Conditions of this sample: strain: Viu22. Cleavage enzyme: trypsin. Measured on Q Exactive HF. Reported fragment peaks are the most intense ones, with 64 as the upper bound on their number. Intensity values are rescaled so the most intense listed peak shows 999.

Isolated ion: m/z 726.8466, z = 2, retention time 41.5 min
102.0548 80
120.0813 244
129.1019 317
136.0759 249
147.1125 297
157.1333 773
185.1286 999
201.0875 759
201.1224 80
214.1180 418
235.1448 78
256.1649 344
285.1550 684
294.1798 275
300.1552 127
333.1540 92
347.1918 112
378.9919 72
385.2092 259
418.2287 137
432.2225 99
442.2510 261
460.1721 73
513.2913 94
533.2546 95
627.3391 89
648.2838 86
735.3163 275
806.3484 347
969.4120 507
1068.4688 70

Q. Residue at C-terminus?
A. It is lysine (K).

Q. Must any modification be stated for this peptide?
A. No reportable modification.

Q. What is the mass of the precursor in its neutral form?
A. 1451.679 Da, obtained as 2 × (m/z − 1.00728).

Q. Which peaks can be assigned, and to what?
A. 147.1125: y1, 347.1918: y3, 418.2287: y4, 533.2546: y5, 648.2838: y6, 735.3163: y7, 806.3484: y8, 969.4120: y9, 1068.4688: y10, 185.1286: b2, 256.1649: b3, 385.2092: b4, 129.1019: y1-H2O, 157.1333: a2, 201.0875: internal AE, 300.1552: internal AEV, 102.0548: imm. E, 136.0759: imm. Y

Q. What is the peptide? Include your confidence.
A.
1. ALAEVYASDDAAEK (99%)

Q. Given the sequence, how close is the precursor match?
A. The theoretical m/z is 726.8463, which gives an error of +0.4 ppm.

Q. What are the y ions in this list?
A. y1, y3, y4, y5, y6, y7, y8, y9 and y10.